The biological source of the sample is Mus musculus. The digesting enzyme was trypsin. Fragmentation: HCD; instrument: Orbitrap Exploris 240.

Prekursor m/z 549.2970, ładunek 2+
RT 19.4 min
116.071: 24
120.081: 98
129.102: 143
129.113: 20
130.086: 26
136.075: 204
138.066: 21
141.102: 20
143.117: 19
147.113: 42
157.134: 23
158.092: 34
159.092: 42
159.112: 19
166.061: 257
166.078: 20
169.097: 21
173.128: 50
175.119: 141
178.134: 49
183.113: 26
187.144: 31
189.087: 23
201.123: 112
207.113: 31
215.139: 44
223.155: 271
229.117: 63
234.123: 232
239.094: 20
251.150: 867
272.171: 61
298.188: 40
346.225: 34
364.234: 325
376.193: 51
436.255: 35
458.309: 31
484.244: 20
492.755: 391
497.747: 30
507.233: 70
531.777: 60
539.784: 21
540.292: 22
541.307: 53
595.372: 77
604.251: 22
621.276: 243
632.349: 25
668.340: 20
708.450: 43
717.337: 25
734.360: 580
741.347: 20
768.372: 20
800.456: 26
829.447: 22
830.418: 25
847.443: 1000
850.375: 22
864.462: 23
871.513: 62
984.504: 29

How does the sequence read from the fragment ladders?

Precursor (2+) at m/z 549.2970: neutral mass 1096.579 Da.

The y-ion series, read from the C-terminus, with a start of 19.018 (water plus a proton):
y1 175.119: +156.101 = R
y? 376.193: +201.074 = a gap that may be N + S (this step gives no order)
y? 507.233: +131.040 = M
y? 621.276: +114.043 = N
y? 734.360: +113.084 = L/I
y? 847.443: +113.083 = L/I
y? 984.504: +137.061 = H
From the final y ion to the whole peptide (MH+): 113.08 = L/I

b series from the N-terminal end, starting value H+ (1.007):
b2 251.150: +250.143 = a gap that may be H + L/I (this step gives no order)
b3 364.234: +113.084 = L/I

These steps get as far as LHLLNM[201.074 Da]R, leaving the gaps open. L is written for L/I.

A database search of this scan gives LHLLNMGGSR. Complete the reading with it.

201.074: GGS, 201.075 by calculation
Its calculated mass is 1096.581 Da, and the precursor gives 1096.579.

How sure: confident, 99%
Peak assignments:
- 129.113: Imm-R
- 158.092: y1-NH3+
- 175.119: y1+
- 223.155: a2+
- 251.150: b2+
- 346.225: b3-H2O+
- 364.234: b3+
- 376.193: y4+
- 484.244: y9-NH3++
- 492.755: y9++
- 507.233: y5+
- 540.292: precursor-H2O++
- 604.251: y6-NH3+
- 621.276: y6+
- 717.337: y7-NH3+
- 734.360: y7+
- 830.418: y8-NH3+
- 847.443: y8+
- 984.504: y9+